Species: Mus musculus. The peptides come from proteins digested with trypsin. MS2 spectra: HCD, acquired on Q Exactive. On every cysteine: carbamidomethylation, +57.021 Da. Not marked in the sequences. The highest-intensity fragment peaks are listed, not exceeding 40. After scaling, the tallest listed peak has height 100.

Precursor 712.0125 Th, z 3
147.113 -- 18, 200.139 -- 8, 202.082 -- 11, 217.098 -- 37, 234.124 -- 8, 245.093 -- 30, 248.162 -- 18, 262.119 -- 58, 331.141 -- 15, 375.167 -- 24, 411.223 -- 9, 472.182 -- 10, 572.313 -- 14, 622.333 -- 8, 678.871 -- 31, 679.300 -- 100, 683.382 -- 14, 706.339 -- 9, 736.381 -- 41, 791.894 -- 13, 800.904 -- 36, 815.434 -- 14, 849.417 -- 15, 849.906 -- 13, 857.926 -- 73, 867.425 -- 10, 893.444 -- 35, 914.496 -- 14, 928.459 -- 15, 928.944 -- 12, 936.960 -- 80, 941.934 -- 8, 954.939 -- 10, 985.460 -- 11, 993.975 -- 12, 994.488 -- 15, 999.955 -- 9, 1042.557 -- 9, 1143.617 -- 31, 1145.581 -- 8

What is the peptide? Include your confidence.
FNSANEDNVTQVRTFYTK
Match confidence: very strong, 99%

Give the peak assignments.
mz,ion
147.113,y1
202.082,internal NS
234.124,a2
245.093,b2-NH3
248.162,y2
262.119,b2
331.141,b3-H2O
411.223,y3
572.313,y9^2
678.871,y11^2
706.339,precursor-NH3^3
736.381,y12^2
791.894,y13-H2O^2
800.904,y13^2
849.417,y14-NH3^2
857.926,y14^2
893.444,y15^2
936.960,y16^2
985.460,b17-H2O^2
993.975,y17^2
1143.617,y9